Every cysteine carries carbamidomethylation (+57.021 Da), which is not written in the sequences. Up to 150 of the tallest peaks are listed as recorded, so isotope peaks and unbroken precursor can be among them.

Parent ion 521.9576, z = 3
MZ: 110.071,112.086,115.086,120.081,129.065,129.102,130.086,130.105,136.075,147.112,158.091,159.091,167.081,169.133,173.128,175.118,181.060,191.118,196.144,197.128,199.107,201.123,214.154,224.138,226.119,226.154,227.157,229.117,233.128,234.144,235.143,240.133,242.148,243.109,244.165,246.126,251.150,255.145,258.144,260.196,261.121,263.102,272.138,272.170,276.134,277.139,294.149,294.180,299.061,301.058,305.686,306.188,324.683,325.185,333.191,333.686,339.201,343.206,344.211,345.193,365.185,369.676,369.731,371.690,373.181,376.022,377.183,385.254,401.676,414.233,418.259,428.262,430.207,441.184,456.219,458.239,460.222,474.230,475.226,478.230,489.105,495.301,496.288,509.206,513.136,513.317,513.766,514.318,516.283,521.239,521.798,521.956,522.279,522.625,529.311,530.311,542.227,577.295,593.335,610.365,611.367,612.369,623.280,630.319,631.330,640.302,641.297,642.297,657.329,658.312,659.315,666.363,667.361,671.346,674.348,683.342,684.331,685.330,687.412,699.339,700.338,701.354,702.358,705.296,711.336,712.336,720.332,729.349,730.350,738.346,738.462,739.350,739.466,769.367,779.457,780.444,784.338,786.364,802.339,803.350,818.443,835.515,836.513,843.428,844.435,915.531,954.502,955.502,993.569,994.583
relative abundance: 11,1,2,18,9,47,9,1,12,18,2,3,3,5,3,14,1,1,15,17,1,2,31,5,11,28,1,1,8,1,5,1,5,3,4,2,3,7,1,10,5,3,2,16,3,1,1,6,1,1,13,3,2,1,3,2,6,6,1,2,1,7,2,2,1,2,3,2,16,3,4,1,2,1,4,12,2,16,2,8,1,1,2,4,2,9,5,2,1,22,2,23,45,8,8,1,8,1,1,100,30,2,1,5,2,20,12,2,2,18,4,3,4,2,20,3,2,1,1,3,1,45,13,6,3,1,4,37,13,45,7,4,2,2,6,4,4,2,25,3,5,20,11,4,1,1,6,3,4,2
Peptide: RDTTPSAPKPQIPR 0.99
Monoisotopic mass: 1562.8529 Da
Share of listed intensity explained: 42%
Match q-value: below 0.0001
Species: Mytilus edulis
Residues the ladder does not order: R1-D2
Marked peaks: y_1 175.118, y_2 272.170, y_3 385.254, y_4 513.317, y_5 610.365, y_5^2 305.686, y_6 738.462, y_6^2 369.731, y_7 835.515, y_7^2 418.259, y_9 993.569, b_2 272.138, b_3 373.181, b_4 474.230, b_6 658.312, b_7 729.349, b_7^2 365.185, b_9 954.502, y_1-17 158.091, y_2-17 255.145, y_4-18 495.301, y_4-17 496.288, y_5-17 593.335, b_4-18 456.219, b_6-18 640.302, b_6-17 641.297, b_7-18 711.336, a_3 345.193, a_6 630.319, a_7 701.354, parent-17^3 516.283, parent^3 521.956, int PQI 339.201, immonium R-17 112.086, y_5^2 isotope 306.188, y_4 isotope 514.318, y_5 isotope 611.367, y_5 2nd isotope 612.369, b_6-17 isotope 642.297, b_6 isotope 659.315, a_7 isotope 702.358, b_7-18 isotope 712.336, b_7 isotope 730.350, y_6 isotope 739.466, y_7 isotope 836.513, b_9 isotope 955.502

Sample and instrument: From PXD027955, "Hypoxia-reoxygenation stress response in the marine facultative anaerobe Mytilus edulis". The specimen is from Mytilus edulis. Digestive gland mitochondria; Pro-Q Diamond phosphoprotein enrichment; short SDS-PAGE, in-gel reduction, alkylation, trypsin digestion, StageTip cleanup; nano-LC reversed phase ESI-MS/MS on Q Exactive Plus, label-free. The sample: material: digestive gland mitochondria; extract: phosphoprotein enrichment; treatment: hypoxia-reoxygenation (10 min anoxia, 15 min reoxygenation). Proteins were digested with trypsin.